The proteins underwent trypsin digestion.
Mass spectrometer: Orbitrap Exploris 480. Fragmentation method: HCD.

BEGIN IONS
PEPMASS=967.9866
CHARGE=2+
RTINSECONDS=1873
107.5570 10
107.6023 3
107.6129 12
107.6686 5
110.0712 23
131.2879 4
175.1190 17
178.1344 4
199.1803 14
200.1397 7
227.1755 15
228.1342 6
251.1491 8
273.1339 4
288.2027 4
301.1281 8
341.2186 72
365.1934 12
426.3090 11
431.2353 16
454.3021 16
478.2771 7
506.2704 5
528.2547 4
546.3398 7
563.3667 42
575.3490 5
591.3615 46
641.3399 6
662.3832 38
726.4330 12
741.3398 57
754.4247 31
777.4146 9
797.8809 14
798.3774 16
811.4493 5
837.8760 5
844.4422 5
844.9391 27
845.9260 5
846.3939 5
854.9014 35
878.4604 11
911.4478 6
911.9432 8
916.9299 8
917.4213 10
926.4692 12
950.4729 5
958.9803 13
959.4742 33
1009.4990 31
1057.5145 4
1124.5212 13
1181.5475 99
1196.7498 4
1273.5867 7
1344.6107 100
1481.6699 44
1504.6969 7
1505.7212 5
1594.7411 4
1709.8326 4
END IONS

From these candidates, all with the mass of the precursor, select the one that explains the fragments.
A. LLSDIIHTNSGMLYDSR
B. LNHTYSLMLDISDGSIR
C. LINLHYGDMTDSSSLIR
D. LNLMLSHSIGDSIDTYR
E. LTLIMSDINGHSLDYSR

LINLHYGDMTDSSSLIR, option C. b and y ions that find a matching peak: 4 for A, 5 for B, 25 for C, 6 for D and 2 for E.

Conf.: 99%
Peak assignments: 110.07 immonium H, 175.12 y1+, 199.18 a2+, 200.14 int(IN-CO), 227.18 b2+, 228.13 int(IN), 251.15 int(LH), 273.13 int(HY-CO), 288.20 y2+, 301.13 int(HY), 341.22 b3+, 365.19 int(NLH), 426.31 a4+, 454.30 b4+, 478.28 int(INLH), 528.25 int(NLHY), 563.37 a5+, 575.35 y5+, 591.36 b5+, 662.38 y6+, 726.43 a6+, 741.34 y13++, 754.42 b6+, 777.41 y7+, 797.88 y14++, 798.38 y14++ iso1, 811.45 b7+, 846.39 y15-NH3++, 854.90 y15++, 878.46 y8+, 911.45 y16++, 911.94 y16++ iso1, 926.47 b8+, 958.98 p-H2O++, 959.47 p-NH3++, 1009.50 y9+, 1057.51 b9+, 1124.52 y10+, 1181.55 y11+, 1273.59 b11+, 1344.61 y12+, 1481.67 y13+, 1594.74 y14+